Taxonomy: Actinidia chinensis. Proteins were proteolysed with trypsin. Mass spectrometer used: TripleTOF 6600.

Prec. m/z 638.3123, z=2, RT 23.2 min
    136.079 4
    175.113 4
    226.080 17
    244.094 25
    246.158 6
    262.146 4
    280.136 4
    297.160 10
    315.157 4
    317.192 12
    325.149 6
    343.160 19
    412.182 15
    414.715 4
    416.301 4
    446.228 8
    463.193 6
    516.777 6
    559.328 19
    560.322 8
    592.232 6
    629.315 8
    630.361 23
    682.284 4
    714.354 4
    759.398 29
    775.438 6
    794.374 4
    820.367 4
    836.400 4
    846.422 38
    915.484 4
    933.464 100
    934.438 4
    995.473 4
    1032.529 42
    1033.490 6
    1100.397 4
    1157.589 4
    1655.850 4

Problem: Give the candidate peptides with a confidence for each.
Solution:
1) ENVSSEALEAAR - firm, 99%

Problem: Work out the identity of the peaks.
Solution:
* 933.464 = y9
* 1032.529 = y10
* 846.422 = y8
* 759.398 = y7
* 244.094 = b2
* 630.361 = y6
* 559.328 = y5
* 343.160 = b3
* 226.080 = b2-H2O
* 412.182 = b4-H2O
* 317.192 = y3
* 629.315 = parent-H2O^2+
* 446.228 = y4
* 325.149 = b3-H2O
* 246.158 = y2
* 516.777 = y10^2+
* 414.715 = y8-H2O^2+

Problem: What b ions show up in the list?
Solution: b2 and b3.